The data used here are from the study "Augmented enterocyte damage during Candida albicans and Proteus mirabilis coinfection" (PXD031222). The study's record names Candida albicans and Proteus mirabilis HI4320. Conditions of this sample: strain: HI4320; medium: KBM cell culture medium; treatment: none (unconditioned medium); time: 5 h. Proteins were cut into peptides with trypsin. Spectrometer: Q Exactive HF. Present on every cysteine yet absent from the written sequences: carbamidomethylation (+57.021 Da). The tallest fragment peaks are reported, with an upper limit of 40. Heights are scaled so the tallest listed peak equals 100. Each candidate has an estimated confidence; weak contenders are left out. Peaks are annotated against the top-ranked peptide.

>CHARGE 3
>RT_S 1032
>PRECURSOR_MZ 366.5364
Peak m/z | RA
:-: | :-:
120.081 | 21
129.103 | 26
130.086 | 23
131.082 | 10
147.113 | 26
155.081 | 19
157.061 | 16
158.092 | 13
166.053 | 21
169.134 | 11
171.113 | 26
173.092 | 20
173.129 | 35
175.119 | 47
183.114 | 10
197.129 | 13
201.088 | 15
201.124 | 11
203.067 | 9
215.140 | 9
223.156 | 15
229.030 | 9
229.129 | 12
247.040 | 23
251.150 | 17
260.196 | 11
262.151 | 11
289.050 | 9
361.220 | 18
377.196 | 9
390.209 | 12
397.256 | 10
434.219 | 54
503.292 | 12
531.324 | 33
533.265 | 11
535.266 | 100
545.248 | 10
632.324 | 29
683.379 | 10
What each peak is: 147.113: y1 +K, 260.196: y2 +I, 397.256: y3 +H, 683.379: y6 +GTQ, 262.151: y7³⁺ +T, 201.088: b2 +AE, 129.103: y1-H2O, 130.086: y1-NH3, 173.092: a2
Top candidate: AELTGTQHIK
Match probability: 90%
Chemical formula: C47H80N14O16
Calculated monoisotopic mass: 1096.5877 Da
Error: -0.3 ppm
Cleavages seen: 6 of 9
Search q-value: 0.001
Source protein: Chaperone protein ClpB (clpB, B4EUX6)
Protein positions: 467-476
Species: Proteus mirabilis
Precursor neutral mass: 1096.587 Da